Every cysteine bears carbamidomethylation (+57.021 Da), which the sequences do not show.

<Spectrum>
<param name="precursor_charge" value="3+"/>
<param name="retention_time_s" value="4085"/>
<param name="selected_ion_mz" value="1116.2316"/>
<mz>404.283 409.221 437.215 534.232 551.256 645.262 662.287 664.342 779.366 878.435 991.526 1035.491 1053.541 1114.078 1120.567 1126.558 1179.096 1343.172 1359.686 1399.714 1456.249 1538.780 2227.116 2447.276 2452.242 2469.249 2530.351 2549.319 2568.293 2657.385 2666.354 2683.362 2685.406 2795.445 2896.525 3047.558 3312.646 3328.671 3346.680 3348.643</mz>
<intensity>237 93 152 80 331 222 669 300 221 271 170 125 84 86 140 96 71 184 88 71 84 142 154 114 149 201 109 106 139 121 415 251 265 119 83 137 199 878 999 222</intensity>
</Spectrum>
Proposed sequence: unidentified
Measured neutral mass: 3345.673 Da

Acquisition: Species of origin: Homo sapiens. Proteolysis was carried out with trypsin.